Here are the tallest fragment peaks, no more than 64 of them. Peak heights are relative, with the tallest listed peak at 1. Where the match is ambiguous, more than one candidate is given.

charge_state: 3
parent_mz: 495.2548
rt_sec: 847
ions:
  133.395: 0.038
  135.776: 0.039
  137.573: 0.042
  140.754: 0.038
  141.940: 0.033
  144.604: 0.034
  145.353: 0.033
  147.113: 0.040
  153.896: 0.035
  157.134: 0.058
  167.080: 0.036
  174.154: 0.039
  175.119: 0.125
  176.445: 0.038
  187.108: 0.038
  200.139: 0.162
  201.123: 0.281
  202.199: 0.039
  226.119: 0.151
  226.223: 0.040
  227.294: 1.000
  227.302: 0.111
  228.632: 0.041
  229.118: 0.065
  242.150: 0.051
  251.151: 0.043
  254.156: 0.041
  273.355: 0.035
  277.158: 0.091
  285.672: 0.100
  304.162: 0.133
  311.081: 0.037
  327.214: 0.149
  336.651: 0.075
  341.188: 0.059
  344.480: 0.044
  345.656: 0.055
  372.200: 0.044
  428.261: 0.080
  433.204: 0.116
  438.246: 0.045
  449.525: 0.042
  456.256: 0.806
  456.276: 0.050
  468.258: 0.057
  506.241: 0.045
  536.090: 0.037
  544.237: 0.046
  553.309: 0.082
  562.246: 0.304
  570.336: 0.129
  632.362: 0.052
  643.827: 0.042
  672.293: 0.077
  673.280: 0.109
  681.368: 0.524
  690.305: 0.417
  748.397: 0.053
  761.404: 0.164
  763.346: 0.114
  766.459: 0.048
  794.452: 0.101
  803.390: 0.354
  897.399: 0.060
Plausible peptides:
  RAVEPQLQEEER [near certain]
PTMs: none; Chemical formula: C61H102N20O23; Calculated mass: 1482.7427 Da; Bonds covered: 9 of 11; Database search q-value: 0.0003; Species: Homo sapiens; Residues the ladder does not order: R1-V3
Fragment annotation:
175.119: y1
201.123: internal VE-CO
226.119: internal PQ
228.632: b4²⁺
229.118: internal VE
242.150: internal QL
277.158: b5²⁺
304.162: y2
327.214: b3
336.651: y5-H2O²⁺
341.188: b6²⁺
345.656: y5²⁺
428.261: a4
433.204: y3
438.246: b4-H2O
456.256: b4
506.241: y8-NH3²⁺
544.237: y4-H2O
553.309: b5
562.246: y4
672.293: y5-H2O
673.280: y5-NH3
681.368: b6
690.305: y5
766.459: a7
794.452: b7
803.390: y6

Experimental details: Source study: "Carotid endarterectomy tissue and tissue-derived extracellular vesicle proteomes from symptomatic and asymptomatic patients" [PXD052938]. Taxon: Homo sapiens. Enzyme used for proteolysis: trypsin. The spectra come from Orbitrap Exploris 480, and fragmentation was by HCD.